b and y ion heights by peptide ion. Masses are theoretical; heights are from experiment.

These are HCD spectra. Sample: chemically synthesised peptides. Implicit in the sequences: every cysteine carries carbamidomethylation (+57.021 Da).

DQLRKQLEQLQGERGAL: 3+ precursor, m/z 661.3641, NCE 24
506.2827/33% "b8++"
602.3256/100% "y6"
626.8541/67% "b10++"
730.3842/67% "y7"
843.4683/33% "y8"

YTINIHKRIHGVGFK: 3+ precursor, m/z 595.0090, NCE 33
147.1128/54% "y1"
254.1499/4% "y5++"
265.1183/26% "b2"
294.1812/7% "y2"
351.2027/19% "y3"
450.2711/7% "y4"
457.2720/6% "y8++"
492.2453/6% "b4"
507.2926/42% "y5"
521.3195/12% "y9++"
589.8489/46% "y10++"
638.8673/3% "b10++"
644.3515/12% "y6"
646.3909/25% "y11++"
703.4124/89% "y12++"
745.4230/11% "b13++"
757.4355/9% "y7"
759.9544/100% "y13++"
810.4783/76% "y14++"
818.9572/9% "b14++"
913.5366/11% "y8"
1178.6906/8% "y10"

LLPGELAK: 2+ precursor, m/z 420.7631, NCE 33
147.1128/18% "y1"
218.1499/12% "y2"
227.1754/14% "b2"
307.6790/59% "y6++"
331.2340/13% "y3"
460.2766/6% "y4"
517.2980/33% "y5"
614.3508/100% "y6"
727.4349/3% "y7"

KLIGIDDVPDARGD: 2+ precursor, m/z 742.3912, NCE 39
242.1863/10% "b2"
347.1674/5% "y3"
355.2704/9% "b3"
412.2918/4% "b4"
418.2045/100% "y4"
525.3759/3% "b5"
533.2314/4% "y5"
630.2842/23% "y6"
640.4028/1% "b6"
729.3526/44% "y7"
755.4298/2% "b7"
844.3795/15% "y8"
959.4065/12% "y9"
1072.4906/3% "y10"
1129.5120/19% "y11"
1242.5961/10% "y12"
1355.6802/3% "y13"

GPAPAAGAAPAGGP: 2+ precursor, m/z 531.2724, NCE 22
116.0706/88% "y1"
155.0815/6% "b2"
173.0921/42% "y2"
226.1186/16% "b3"
230.1135/28% "y3"
301.1506/4% "y4"
323.1714/2% "b4"
394.2085/14% "b5"
398.2034/100% "y5"
465.2456/27% "b6"
469.2405/46% "y6"
522.2671/24% "b7"
540.2776/4% "y7"
593.3042/36% "b8"
597.2991/21% "y8"
664.3413/76% "b9"
668.3362/16% "y9"
761.3940/3% "b10"
832.4312/31% "b11"
836.4261/13% "y11"
889.4526/41% "b12"
946.4741/74% "b13"

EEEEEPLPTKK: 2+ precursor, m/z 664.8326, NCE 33
147.1128/10% "y1"
259.0925/69% "b2"
275.2078/10% "y2"
342.2262/3% "y6++"
376.2554/7% "y3"
388.1351/18% "b3"
473.3082/94% "y4"
517.1777/7% "b4"
535.7900/8% "y9++"
586.3923/8% "y5"
600.3113/5% "y10++"
646.2202/4% "b5"
683.4450/100% "y6"
743.2730/2% "b6"
812.4876/19% "y7"
856.3571/2% "b7"
941.5302/23% "y8"
1070.5729/27% "y9"
1199.6154/2% "y10"

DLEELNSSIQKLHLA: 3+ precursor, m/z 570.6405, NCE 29
203.1390/5% "y2"
229.1183/38% "b2"
340.1979/7% "y3"
358.1609/10% "b3"
453.2820/2% "y4"
455.2794/2% "y8++"
487.2035/5% "b4"
498.7955/7% "y9++"
555.8170/25% "y10++"
581.3770/4% "y5"
612.3589/31% "y11++"
676.8802/46% "y12++"
709.4355/6% "y6"
741.4016/100% "y13++"
822.5196/3% "y7"
909.5516/3% "y8"
996.5837/4% "y9"
1110.6266/3% "y10"

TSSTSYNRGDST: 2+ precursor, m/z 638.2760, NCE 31
120.0655/7% "y1"
189.0870/52% "b2"
207.0975/9% "y2"
276.1190/5% "b3"
535.2471/13% "y5"
649.2900/30% "y6"
812.3533/51% "y7"
899.3854/100% "y8"
1000.4330/75% "y9"
1069.4545/17% "b10"
1087.4651/74% "y10"
1156.4866/9% "b11"
1174.4971/12% "y11"

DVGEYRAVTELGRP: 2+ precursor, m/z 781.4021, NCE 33
116.0706/7% "y1"
215.1026/5% "b2"
272.1241/3% "b3"
329.1932/2% "y3"
401.1667/3% "b4"
442.2773/13% "y4"
571.3198/2% "y5"
581.3224/26% "y10++"
672.3675/6% "y6"
674.3544/3% "y12++"
720.3311/3% "b6"
723.8886/100% "y13++"
771.4359/4% "y7"
842.4730/8% "y8"
890.4366/2% "b8"
1120.5270/9% "b10"
1233.6110/2% "b11"
1290.6324/2% "b12"

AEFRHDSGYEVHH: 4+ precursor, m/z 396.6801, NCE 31
147.0715/3% "y2++"
156.0768/100% "y1"
196.6057/13% "y3++"
201.0870/16% "b2"
293.1357/25% "y2"
321.1613/3% "b5++"
342.6586/3% "y5++"
371.1694/2% "y6++"
378.6748/12% "b6++"
392.2041/22% "y3"
414.6854/2% "y7++"
422.1908/18% "b7++"
450.7016/63% "b8++"
461.8778/10% "y11+++"
504.2565/9% "b4"
504.8920/3% "y12+++"
521.2466/18% "y4"
532.2332/13% "b9++"
596.7545/8% "b10++"
641.3154/4% "b5"
684.3100/6% "y5"
741.3315/6% "y6"
756.3423/4% "b6"
828.3635/3% "y7"
843.3744/2% "b7"
900.3959/17% "b8"
943.3904/1% "y8"

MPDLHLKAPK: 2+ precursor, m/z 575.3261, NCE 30
147.1128/31% "y1"
229.1005/8% "b2"
244.1656/52% "y2"
315.2027/21% "y3"
344.1275/18% "b3"
347.2239/3% "y6++"
403.7660/16% "y7++"
443.2976/9% "y4"
457.2115/9% "b4"
461.2794/20% "y8++"
509.8058/100% "y9++"
556.3817/17% "y5"
594.2704/9% "b5"
693.4406/23% "y6"
707.3545/13% "b6"
806.5247/16% "y7"
835.4495/13% "b7"
906.4866/22% "b8"
921.5516/20% "y8"
1018.6044/27% "y9"

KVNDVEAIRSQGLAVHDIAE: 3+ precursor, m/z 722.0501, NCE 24
649.3466/100% "b12++"
741.4072/7% "b14++"
790.9414/21% "b15++"
854.4548/7% "y16++"
859.4708/7% "b16++"
916.9843/14% "b17++"
968.9898/21% "y18++"
1018.5240/14% "y19++"